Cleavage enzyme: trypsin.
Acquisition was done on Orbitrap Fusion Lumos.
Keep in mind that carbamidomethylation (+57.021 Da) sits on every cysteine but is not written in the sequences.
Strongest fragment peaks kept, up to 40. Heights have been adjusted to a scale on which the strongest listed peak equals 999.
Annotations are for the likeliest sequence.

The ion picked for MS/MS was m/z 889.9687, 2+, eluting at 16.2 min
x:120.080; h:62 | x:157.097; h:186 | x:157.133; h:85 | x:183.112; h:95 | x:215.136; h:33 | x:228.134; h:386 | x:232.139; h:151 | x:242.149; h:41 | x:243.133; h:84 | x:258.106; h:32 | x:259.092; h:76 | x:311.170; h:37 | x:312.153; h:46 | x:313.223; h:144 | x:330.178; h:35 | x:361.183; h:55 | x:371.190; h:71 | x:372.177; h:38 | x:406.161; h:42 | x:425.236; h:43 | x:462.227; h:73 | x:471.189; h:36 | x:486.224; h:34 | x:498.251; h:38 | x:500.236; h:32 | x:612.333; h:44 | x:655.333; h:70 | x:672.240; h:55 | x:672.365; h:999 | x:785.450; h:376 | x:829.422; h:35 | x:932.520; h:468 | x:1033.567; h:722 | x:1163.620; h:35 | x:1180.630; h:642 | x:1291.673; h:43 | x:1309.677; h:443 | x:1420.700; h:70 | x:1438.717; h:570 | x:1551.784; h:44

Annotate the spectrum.
y2 = 232.139, y3 = 361.183, y4 = 462.227, y6 = 672.365, y7 = 785.450, y8 = 932.520, y9 = 1033.567, y10 = 1180.630, y11 = 1309.677, y11^2 = 655.333, y12 = 1438.717, y13 = 1551.784, b2 = 157.097, b3 = 228.134, y10-NH3 = 1163.620, y11-H2O = 1291.673, y12-H2O = 1420.700, int. GAI = 242.149, int. IE = 243.133, int. EE = 259.092, int. GAIE = 371.190, int. IEE = 372.177, int. EEF = 406.161, int. PLTEG = 498.251, imm. F = 120.080

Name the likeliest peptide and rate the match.
- VGAIEEFTFLPLTEGR	firm, 99%

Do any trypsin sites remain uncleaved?
None.

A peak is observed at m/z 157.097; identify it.
Ion b2 is the peak at m/z 157.097: the first 2 residues (VG), charge 1+.

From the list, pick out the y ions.
y2, y3, y4, y6, y7, y8, y9, y10, y11, y12 and y13.

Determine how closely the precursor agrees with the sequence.
With a calculated m/z of 889.9698, the error comes to -1.2 ppm.